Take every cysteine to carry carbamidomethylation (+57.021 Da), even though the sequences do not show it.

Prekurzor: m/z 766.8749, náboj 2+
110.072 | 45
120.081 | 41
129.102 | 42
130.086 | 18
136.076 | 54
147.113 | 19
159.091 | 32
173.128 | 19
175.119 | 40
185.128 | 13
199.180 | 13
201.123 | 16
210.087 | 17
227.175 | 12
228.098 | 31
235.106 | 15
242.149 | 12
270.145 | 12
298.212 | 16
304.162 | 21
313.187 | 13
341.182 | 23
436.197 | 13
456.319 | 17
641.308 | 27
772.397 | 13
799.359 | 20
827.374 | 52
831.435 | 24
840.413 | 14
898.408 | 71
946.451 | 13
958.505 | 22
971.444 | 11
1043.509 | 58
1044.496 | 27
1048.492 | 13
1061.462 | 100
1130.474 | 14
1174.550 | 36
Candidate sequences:
1. ASSLLYAGESMFTR: fairly high
PTMs: none | Chemical formula: C67H105N17O22S | Mass error: +0.8 ppm | Backbone bonds with an ion: 6 of 13 | Order not fixed by the main ion series: A1-L4, G8-E9, S10-T13
Matched peaks:
imm. F	120.081
imm. Y	136.076
internal SL-28	173.128
y1	175.119
internal LL-28	199.180
internal SL	201.123
internal LL	227.175
b3-18	228.098
internal YA	235.106
b4-18	341.182
y5	641.308
y7	827.374
y8	898.408
y9	1061.462
y10	1174.550

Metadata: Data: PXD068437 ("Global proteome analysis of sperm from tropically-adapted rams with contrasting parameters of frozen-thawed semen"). Source organism: Ovis aries. Washed sperm lysed in urea buffer, acetone-precipitated, reduced with DTT, alkylated with iodoacetamide, trypsin digested, C18 desalted; nano-UHPLC C18 with 170 min gradient, Q Exactive Plus, positive-mode DDA top-20 HCD, technical duplicates. The sample: strain: hair sheep. The digestion used trypsin. MS used: Q Exactive Plus.